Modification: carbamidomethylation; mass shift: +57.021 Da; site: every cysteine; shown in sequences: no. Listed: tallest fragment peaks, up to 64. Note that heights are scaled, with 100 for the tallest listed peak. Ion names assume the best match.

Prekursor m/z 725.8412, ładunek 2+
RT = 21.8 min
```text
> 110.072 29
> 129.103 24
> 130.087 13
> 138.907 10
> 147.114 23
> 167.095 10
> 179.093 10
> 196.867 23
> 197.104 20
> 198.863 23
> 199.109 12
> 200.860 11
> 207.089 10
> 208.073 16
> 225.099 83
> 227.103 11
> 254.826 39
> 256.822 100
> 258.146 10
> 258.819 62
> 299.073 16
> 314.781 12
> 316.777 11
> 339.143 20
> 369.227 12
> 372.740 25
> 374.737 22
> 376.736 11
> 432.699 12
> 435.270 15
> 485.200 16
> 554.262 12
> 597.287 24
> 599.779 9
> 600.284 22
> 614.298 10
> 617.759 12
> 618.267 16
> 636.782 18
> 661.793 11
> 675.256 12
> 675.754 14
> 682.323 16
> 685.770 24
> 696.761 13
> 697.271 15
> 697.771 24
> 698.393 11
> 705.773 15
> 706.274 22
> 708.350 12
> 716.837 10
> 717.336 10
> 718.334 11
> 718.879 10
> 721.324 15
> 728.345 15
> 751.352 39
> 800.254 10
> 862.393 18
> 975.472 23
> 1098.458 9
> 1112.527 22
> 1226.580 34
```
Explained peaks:
147.114	y1+ +K
862.393	y7+
975.472	y8+ +L
1112.527	y9+ +H
1226.580	y10+ +N
682.323	y11++ +H
225.099	b2+ +SH
339.143	b3+ +N
129.103	y1-H2O+
130.087	y1-NH3+
258.146	y2-NH3+
207.089	b2-H2O+
197.104	a2+
716.837	p-H2O++
717.336	p-NH3++
110.072	immonium H
Match: SHNHLAYETTQK, carrying a sodium ion in place of a proton (+21.982 Da) at an undetermined site
Chance of being right: 0.90
Source protein: Calcineurin-like phosphoesterase domain-containing protein (CAALFM_C300470WA, Q5A7P8); Residues: 349-360; Neutral mass: 1449.668 Da

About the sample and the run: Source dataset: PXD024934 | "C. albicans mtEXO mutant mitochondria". Sample from Candida albicans. The sample: material: isolated mitochondria; extract: FASP trypsin digest. Enzyme: trypsin. Instrument: LTQ Orbitrap Elite (fragmentation by HCD).